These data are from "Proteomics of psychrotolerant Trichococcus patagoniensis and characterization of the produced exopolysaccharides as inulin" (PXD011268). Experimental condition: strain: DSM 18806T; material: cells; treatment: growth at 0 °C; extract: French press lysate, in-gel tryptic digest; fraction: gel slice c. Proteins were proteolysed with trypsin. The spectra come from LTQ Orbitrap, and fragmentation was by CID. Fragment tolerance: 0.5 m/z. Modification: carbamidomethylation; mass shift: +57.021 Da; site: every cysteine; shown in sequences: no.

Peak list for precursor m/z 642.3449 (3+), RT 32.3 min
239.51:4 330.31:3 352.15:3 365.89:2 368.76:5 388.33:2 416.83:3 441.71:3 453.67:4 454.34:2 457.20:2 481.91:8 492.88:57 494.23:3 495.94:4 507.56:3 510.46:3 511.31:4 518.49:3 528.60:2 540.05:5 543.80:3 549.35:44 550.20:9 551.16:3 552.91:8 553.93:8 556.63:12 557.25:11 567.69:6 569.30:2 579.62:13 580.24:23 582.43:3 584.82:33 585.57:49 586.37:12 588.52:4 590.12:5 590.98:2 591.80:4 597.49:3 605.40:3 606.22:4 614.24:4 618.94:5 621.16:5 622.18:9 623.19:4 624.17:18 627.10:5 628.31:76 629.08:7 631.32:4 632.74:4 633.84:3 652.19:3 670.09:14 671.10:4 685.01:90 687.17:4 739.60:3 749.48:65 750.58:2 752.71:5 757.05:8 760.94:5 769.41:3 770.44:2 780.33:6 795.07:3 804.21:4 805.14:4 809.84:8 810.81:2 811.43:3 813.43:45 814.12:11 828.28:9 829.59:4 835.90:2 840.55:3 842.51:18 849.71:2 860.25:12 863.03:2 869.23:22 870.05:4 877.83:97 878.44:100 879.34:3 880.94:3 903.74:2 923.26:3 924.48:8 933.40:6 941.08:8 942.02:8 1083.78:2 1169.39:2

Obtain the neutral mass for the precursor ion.
Neutral mass = 3 × (m/z − 1.00728) = 1924.013 Da.

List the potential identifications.
AVEQEISALPDRLDNVR - almost certain

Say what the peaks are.
492.88: y8++ | 549.35: y9++ | 584.82: y10++ | 628.31: y11++ | 685.01: y12++ | 749.48: y13++ | 813.43: y14++ | 878.44: y15++ | 585.57: y15+++ | 557.25: b5 | 670.09: b6 | 828.28: b8 | 671.10: b6 M+1

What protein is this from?
UDP-N-acetylglucosamine--N-acetylmuramyl-(pentapeptide) pyrophosphoryl-undecaprenol N-acetylglucosamine transferase (murG, A0A2T5IR28), residues 234 to 250.

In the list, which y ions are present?
y8, y9, y10, y11, y12, y13, y14 and y15.

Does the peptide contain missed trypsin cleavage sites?
1, on the C-terminal side of R12.